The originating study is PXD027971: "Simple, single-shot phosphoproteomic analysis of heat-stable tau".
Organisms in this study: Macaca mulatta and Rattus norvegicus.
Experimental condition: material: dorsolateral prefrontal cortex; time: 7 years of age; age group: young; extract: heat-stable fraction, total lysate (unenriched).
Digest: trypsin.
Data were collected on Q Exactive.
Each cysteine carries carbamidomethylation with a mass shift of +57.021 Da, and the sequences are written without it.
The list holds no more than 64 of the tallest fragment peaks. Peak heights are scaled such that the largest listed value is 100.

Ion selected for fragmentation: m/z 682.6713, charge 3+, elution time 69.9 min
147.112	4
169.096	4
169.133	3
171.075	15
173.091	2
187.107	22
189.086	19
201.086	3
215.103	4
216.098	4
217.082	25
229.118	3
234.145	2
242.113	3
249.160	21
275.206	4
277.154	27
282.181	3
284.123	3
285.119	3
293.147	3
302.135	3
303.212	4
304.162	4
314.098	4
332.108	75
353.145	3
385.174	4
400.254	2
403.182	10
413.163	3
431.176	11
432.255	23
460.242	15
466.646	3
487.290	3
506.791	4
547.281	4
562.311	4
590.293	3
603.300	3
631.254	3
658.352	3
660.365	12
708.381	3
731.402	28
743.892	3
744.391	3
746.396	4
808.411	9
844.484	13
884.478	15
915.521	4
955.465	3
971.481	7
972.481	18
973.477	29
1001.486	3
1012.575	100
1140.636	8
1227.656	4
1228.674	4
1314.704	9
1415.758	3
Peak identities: {"y9": 1012.575, "b3": 332.108, "y6": 731.402, "b2": 217.082, "y3": 432.255, "internal DV-CO": 187.107, "a2": 189.086, "y7": 844.484, "y5": 660.365, "b4": 431.176, "a4": 403.182, "y12": 1314.704, "y15^2": 808.411, "y10": 1140.636, "y9^2": 506.791, "y2": 303.212, "y1": 147.112, "internal PA": 169.096, "b3-H2O": 314.098, "y4": 547.281, "y11": 1227.656, "y8": 915.521, "y10-NH3^2": 562.311, "internal SQ": 216.098, "internal DV": 215.103, "y14^2+i": 744.391, "internal VE": 229.118, "b6": 631.254, "internal PAL": 282.181, "internal EA": 201.086, "y14^2": 743.892, "internal EAT-H2O": 284.123, "y13^2": 708.381, "internal EAT": 302.135, "b4-H2O": 413.163, "internal AT": 173.091}
ID: TDDVEATSSQPALALDERK
ID confidence: secure, 99%
Elemental formula: C84H140N24O35
Monoisotopic mass: 2044.9913 Da
Precursor mass error: +0.4 ppm
Backbone bonds with an ion: 17 of 18
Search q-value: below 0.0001
Order not shown by the fragments: T1-D2